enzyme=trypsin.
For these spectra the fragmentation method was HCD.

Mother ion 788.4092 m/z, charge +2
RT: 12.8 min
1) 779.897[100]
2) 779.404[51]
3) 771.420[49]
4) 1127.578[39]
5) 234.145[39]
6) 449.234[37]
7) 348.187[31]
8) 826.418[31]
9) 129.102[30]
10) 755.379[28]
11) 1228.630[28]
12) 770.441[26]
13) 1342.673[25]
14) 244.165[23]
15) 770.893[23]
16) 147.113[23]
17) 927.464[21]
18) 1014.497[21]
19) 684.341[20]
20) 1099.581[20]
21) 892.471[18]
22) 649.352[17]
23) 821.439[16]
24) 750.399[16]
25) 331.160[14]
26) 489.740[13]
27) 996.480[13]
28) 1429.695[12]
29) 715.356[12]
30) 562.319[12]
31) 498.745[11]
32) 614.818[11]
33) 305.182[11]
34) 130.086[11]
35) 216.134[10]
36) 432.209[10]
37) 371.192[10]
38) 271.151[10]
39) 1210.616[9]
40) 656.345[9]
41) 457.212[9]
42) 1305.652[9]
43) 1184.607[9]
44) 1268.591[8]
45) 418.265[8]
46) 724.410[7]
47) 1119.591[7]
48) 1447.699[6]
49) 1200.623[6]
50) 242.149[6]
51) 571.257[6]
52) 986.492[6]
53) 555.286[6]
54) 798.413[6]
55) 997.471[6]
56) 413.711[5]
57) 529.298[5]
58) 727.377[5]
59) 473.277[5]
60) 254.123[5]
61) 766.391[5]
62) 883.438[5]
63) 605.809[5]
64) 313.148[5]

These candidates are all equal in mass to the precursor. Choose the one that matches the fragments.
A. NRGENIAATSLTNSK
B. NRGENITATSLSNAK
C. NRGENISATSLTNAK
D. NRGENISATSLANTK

A (NRGENIAATSLTNSK). The counts of b and y ions that match are 26 for A, 10 for B, 10 for C and 10 for D.

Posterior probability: 0.99
Marked peaks:
779.897: parent-NH3 2+
779.404: parent-H2O 2+
1127.578: b(11)
234.145: y(2)
449.234: y(4)
348.187: y(3)
826.418: b(8)
129.102: y(1)-H2O
755.379: b(7)
1228.630: b(12)
1342.673: b(13)
147.113: y(1)
927.464: b(9)
1014.497: b(10)
684.341: b(6)
1099.581: a(11)
892.471: y(9)
649.352: y(6)
821.439: y(8)
750.399: y(7)
331.160: y(3)-NH3
996.480: b(10)-H2O
1429.695: b(14)
715.356: b(14) 2+
562.319: y(5)
498.745: b(10)-H2O 2+
614.818: b(12) 2+
130.086: y(1)-NH3
216.134: y(2)-H2O
432.209: y(4)-NH3
271.151: b(2)
1210.616: b(12)-H2O
656.345: a(6)
457.212: b(4)
1305.652: y(13)
1119.591: y(11)
571.257: b(5)
555.286: b(11)-H2O 2+
997.471: b(10)-NH3
413.711: b(8) 2+
254.123: b(2)-NH3
605.809: b(12)-H2O 2+